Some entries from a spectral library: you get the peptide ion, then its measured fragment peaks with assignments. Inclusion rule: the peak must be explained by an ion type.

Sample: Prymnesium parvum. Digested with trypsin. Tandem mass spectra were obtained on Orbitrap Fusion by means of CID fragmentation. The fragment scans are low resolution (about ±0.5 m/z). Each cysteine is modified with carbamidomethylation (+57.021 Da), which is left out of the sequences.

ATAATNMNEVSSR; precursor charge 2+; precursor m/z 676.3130
262.22 13 y2
297.17 9 b4-H2O
332.07 10 y3-NH3
349.30 18 y3
519.21 20 y9++
530.29 11 b6
577.37 12 y5
590.44 10 y11++
644.28 56 b7-NH3
645.46 15 b7-NH3 isotope
667.31 100 parent-H2O++
691.39 31 y6
822.36 15 y7
936.39 22 y8
1037.44 29 y9
1108.46 16 y10
Match probability: 99%

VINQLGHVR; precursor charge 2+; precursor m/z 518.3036
175.14 18 y1
185.23 36 a2
213.13 17 b2
274.13 14 y2
327.23 8 b3
411.25 18 y3
412.24 76 y7++
455.27 14 b4
468.32 100 y4
468.84 19 y8++
509.31 51 parent-H2O++
551.32 9 b5-NH3
568.31 23 b5
581.36 44 y5
582.27 14 y5 isotope
709.42 25 y6
710.40 8 y6 isotope
762.41 15 b7
823.49 70 y7
824.45 21 y7 isotope
861.47 18 b8
862.57 7 b8 isotope
Match probability: 99%

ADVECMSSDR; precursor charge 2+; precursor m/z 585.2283
175.19 7 y1
187.12 4 b2
258.14 8 a3
286.14 30 b3
290.27 8 y2
377.18 56 y3
387.24 13 a4
397.17 5 b4-H2O
415.21 49 b4
416.19 4 b4 isotope
464.23 100 y4
465.16 16 y4 isotope
492.22 60 y8++
549.69 8 y9++
557.25 15 b5-H2O
575.28 34 b5
576.22 55 parent-H2O++
595.26 57 y5
596.22 8 y5 isotope
706.28 49 b6
707.34 12 b6 isotope
755.32 96 y6
756.28 43 y6 isotope
793.26 25 b7
794.24 9 b7 isotope
880.37 5 b8
884.39 77 y7
885.34 25 y7 isotope
983.45 20 y8
995.39 7 b9
Match probability: 99%

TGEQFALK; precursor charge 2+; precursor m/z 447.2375
130.09 14 y1-NH3
141.12 12 b2-H2O
147.09 22 y1
159.08 36 b2
260.30 27 y2
270.23 11 b3-H2O
288.05 35 b3
331.31 29 y3
438.71 100 parent-H2O++
478.33 28 y4
606.40 63 y5
607.38 23 y5 isotope
616.27 16 b6-H2O
634.29 58 b6
729.38 11 b7-H2O
735.46 34 y6
747.42 28 b7
792.45 32 y7
Match probability: 99%

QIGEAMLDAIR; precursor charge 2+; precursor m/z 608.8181
175.03 3 y1
225.27 4 b2-NH3
242.15 7 b2
288.26 7 y2
359.27 10 y3
411.21 8 b4-NH3
428.16 7 b4
474.22 24 y4
475.23 5 y4 isotope
482.18 30 b5-NH3
488.21 8 y9++
587.35 30 y5
588.32 7 y5 isotope
599.85 100 parent-H2O++
613.19 5 b6-NH3
718.39 30 y6
719.29 4 y6 isotope
726.33 8 b7-NH3
789.42 25 y7
975.58 17 y9
Match probability: 99%